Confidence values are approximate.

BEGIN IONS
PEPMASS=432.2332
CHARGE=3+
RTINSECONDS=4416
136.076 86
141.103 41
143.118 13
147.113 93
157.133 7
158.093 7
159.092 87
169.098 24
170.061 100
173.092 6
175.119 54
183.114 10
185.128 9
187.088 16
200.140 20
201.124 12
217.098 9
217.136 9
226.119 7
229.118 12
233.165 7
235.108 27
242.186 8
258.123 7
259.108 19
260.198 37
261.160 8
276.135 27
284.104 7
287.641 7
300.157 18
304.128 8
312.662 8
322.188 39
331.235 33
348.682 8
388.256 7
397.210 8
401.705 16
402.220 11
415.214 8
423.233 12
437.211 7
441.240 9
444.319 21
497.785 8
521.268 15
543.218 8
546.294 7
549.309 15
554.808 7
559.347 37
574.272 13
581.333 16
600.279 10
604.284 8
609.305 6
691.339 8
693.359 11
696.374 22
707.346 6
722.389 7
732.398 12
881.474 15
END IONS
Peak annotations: [(147.113, "y1 +K"), (260.198, "y2 +L"), (581.333, "y5 +SSF"), (881.474, "y7 +DK[Carbamidomethyl]"), (441.240, "y7++"), (497.785, "y8++ +L"), (554.808, "y9++ +N"), (242.186, "y2-H2O"), (546.294, "y9-NH3++"), (284.104, "b2-NH3"), (348.682, "b5-H2O++"), (159.092, "immonium W")]
ID: WNLDK[Carbamidomethyl]SSFLK
Confidence: favoured
Lower-ranked matches: WNLD[Carbamidomethyl]KSSFLK [outside chance]
These differ only in where the modification sits.

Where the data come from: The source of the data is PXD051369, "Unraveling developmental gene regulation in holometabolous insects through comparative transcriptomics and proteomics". Taxon: Bombyx mori. Recorded for this sample: material: whole animal; time: pupa, day 3 post-pupation; stage: pupa. Enzyme used for proteolysis: trypsin. The spectra come from Orbitrap Exploris 480, and fragmentation was by HCD.